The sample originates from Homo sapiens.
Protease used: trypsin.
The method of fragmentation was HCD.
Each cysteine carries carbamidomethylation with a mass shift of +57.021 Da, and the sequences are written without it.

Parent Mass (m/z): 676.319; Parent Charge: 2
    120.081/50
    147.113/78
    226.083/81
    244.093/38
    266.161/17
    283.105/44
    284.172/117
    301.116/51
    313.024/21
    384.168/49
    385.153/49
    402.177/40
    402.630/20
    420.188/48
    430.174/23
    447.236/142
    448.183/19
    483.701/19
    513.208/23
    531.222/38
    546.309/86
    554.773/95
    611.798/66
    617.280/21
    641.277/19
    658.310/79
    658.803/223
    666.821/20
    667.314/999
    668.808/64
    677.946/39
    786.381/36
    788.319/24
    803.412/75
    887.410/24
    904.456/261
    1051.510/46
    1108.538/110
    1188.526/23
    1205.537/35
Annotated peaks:
147.113 → y1 +K
284.172 → y2 +H
447.236 → y3 +Y
546.309 → y4 +V
803.412 → y6 +QQ(deam)
904.456 → y7 +T
1051.510 → y8 +F
1108.538 → y9 +G
554.773 → y9^2+
611.798 → y10^2+ +N
244.093 → b2 +EN
301.116 → b3 +G
448.183 → b4 +F
1205.537 → b10
266.161 → y2-H2O
658.310 → y5-NH3
786.381 → y6-NH3
887.410 → y7-NH3
226.083 → b2-H2O
283.105 → b3-H2O
430.174 → b4-H2O
531.222 → b5-H2O
788.319 → b7-H2O
420.188 → a4
667.314 → p-H2O^2+
120.081 → imm. F
Suggested sequence: ENGFTQQ(deam)VYHK (0.80) or ENGFTQ(deam)QVYHK (0.20)
These differ only in where the modification sits.
From protein: La-related protein 1B (LARP1B, Q659C4)
Residues: 704-714